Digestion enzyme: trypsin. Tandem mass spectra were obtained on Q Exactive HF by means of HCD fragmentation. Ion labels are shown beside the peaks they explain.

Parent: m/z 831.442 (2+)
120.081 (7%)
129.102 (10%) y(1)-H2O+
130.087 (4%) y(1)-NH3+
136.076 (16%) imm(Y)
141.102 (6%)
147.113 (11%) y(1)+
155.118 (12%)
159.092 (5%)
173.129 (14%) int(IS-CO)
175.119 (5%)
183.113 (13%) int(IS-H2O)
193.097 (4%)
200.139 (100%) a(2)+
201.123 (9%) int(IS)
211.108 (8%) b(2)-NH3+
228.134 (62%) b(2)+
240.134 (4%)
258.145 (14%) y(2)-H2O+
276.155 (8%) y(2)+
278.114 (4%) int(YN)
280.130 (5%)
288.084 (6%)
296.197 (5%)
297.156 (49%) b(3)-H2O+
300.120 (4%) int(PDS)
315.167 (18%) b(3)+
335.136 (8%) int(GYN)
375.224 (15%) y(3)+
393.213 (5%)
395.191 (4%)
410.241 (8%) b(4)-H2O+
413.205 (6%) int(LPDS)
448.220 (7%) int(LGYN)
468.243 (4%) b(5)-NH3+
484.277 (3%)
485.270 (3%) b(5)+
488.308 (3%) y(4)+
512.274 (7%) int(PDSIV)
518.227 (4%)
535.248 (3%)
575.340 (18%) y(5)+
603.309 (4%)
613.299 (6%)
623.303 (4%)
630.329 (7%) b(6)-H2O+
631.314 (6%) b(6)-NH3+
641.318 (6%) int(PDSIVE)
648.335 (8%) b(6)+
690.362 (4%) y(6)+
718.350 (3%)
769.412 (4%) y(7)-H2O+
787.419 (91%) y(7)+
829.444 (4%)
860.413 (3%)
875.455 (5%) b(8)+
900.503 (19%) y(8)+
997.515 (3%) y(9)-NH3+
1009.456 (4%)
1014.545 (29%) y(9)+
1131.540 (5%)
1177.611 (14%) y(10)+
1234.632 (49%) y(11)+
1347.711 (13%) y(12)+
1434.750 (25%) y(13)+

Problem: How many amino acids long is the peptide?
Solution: Length: 15 residues.

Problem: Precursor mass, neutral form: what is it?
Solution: 1660.869 Da, which is the difference m/z − 1.00728 multiplied by 2.

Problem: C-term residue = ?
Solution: Lysine, symbol K.

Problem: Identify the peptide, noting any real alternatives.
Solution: NISLGYNLPDSIVEK (confidence 0.99)

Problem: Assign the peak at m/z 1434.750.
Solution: Peak at m/z 1434.750, assigned y(13)+: the last 13 residues (SLGYNLPDSIVEK), charge 1+.